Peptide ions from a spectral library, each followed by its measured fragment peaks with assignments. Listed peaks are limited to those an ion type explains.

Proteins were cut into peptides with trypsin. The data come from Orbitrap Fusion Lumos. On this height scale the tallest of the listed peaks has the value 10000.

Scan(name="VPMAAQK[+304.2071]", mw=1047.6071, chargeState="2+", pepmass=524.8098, msms={197.129: (2869, "b2"), 201.105: (3713, "internal-PM-CO"), 229.100: (2854, "internal-PM"), 300.138: (5737, "internal-PMA"), 305.214: (2776, "cleaved tag"), 310.157: (905, "b3-H2O"), 328.169: (2031, "b3"), 371.174: (2651, "internal-PMAA"), 399.205: (1622, "b4"), 426.748: (889, "y5^2"), 451.319: (10000, "y1"), 475.275: (6221, "y6^2"), 499.234: (978, "internal-PMAAQ"), 562.350: (2610, "y2-NH3"), 579.378: (6641, "y2"), 650.415: (8232, "y3"), 721.451: (8628, "y4"), 852.493: (5049, "y5")})
Probability correct: 0.99

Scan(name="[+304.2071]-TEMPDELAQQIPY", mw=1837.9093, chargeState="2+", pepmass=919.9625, msms={200.103: (1630, "internal-AQ"), 257.124: (1465, "internal-QQ"), 279.133: (8540, "y2"), 342.129: (2355, "internal-PDE"), 535.303: (1132, "b2"), 666.343: (10000, "b3"), 878.429: (4504, "b5"), 1007.464: (8765, "b6"), 1120.551: (3159, "b7"), 1191.587: (5015, "b8"), 1319.648: (2042, "b9"), 1447.714: (1288, "b10")})
Probability correct: 0.99

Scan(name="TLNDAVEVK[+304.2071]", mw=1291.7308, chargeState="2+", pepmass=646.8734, msms={187.071: (220, "internal-DA"), 187.144: (4050, "a2"), 197.128: (238, "b2-H2O"), 215.139: (1991, "b2"), 228.134: (408, "internal-LN"), 229.118: (292, "internal-VE"), 230.077: (2395, "internal-ND"), 286.139: (342, "internal-DAV"), 301.114: (3579, "internal-NDA"), 305.215: (552, "cleaved tag"), 329.182: (656, "b3"), 343.161: (794, "internal-LND"), 400.183: (641, "internal-NDAV"), 426.198: (664, "b4-H2O"), 444.209: (1193, "b4"), 451.321: (8579, "y1"), 497.235: (1167, "b5-H2O"), 498.217: (540, "b5-NH3"), 515.246: (931, "b5"), 550.389: (6504, "y2"), 596.301: (253, "b6-H2O"), 597.287: (231, "b6-NH3"), 614.313: (199, "b6"), 661.421: (1755, "y3-H2O"), 679.432: (10000, "y3"), 725.344: (101, "b7-H2O"), 760.488: (209, "y4-H2O"), 778.500: (5449, "y4"), 849.537: (1625, "y5"), 964.565: (1144, "y6"), 1060.602: (105, "y7-H2O"), 1078.604: (675, "y7")})
Probability correct: 0.99